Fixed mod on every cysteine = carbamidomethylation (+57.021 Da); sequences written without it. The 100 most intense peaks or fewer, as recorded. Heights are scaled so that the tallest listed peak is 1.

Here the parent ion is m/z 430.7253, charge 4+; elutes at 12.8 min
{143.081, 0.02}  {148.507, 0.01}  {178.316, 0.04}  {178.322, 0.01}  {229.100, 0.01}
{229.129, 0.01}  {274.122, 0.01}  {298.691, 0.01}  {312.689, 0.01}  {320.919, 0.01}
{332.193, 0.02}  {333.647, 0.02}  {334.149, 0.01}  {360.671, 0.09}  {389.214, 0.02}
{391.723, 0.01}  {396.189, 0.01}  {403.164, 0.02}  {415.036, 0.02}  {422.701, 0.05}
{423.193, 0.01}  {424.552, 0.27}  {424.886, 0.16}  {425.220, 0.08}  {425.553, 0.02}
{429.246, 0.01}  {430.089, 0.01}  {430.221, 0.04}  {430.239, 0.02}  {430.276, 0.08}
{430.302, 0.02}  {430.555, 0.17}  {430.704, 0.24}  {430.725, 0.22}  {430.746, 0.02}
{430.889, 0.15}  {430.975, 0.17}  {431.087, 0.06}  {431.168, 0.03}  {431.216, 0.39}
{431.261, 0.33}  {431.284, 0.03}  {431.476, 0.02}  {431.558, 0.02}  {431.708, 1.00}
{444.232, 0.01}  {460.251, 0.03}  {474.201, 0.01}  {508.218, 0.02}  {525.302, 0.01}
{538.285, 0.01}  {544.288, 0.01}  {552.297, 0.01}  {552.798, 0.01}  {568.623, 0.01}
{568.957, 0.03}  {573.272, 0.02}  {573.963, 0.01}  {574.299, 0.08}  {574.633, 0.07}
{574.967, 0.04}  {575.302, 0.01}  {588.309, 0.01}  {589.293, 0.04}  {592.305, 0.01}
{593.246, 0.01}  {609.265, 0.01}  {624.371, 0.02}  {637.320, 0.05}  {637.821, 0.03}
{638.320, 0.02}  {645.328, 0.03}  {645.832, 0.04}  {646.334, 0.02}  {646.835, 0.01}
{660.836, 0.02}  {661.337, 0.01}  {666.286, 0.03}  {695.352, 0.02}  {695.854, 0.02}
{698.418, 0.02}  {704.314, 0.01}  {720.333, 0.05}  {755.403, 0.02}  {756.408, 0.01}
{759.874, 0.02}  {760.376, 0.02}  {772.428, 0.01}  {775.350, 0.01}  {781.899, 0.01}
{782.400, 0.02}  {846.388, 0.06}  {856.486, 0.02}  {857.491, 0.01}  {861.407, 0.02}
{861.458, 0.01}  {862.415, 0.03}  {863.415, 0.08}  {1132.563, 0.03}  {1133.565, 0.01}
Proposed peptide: KGEESGHVQTLHEIR - tentative; or KGEESGHVQTLHELR - tentative
Mass alone cannot separate the I and L versions.
Peak labels for the first candidate:
  332.193 c_3
  430.725 parent++++
  430.975 parent++++ M+1
  538.285 z_4
  573.963 parent+++
  592.305 c_11++
  660.836 c_12++
  661.337 c_12++ M+1
  695.352 z_12++
  695.854 z_12++ M+1
  759.874 z_13++
  760.376 z_13++ M+1
  781.899 c_14++
  782.400 c_14++ M+1
Likely also present: ADKPLVGTGM[Oxidation]ER (3+, m/z 430.56): y_4 508.218, b_5 525.302, y_5 609.265, b_6 624.371, y_6 666.286

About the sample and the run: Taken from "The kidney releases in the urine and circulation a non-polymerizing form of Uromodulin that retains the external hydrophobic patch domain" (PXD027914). Experimental condition: organism: Homo sapiens; method: Orbitrap Fusion Lumos, trypsin digest, EThcD. The digest was prepared with trypsin. Fragmentation method: EThcD.